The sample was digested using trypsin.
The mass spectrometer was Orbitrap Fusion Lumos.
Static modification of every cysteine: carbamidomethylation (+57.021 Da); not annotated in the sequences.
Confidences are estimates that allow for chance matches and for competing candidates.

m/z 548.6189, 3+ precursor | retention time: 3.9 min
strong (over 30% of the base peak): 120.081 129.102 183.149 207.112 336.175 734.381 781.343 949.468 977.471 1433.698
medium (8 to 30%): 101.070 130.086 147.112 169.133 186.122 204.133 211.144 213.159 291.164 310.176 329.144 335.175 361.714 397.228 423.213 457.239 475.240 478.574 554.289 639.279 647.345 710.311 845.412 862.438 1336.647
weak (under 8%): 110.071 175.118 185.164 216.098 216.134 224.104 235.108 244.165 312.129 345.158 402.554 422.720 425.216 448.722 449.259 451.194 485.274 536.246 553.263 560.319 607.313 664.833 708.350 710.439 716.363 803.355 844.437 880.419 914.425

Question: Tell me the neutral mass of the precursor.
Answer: 1642.835 Da, from (m/z − 1.00728) × 3.

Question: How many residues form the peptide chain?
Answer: It has 17 residues.

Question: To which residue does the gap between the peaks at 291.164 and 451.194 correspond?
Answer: The match is cysteine (C) with carbamidomethylation: gap 160.030, residue mass 160.031.

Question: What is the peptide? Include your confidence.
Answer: {"LPPSGSKPVAASTCSGK": "confident"}

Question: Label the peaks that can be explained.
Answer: y1-H2O+ 129.102 | y1-NH3+ 130.086 | y1+ 147.112 | a2+ 183.149 | y2-H2O+ 186.122 | y2+ 204.133 | b2+ 211.144 | y3+ 291.164 | internal PSGS 329.144 | y4+ 451.194 | internal PSGSK 457.239 | y15+++ 478.574 | internal PPSGSK 554.289 | y6+ 639.279 | y15-H2O++ 708.350 | y7+ 710.311 | y8+ 781.343 | y9+ 880.419 | y10+ 977.471 | y14+ 1336.647 | y15+ 1433.698
Further peaks fit a co-eluting peptide: FSQSSHLYK, charge 2, m/z 548.78; its peaks: b2+ 235.108 | y2+ 310.176 | y4+ 560.319 | y5+ 647.345 | y6+ 734.381 | y7+ 862.438 | y8+ 949.468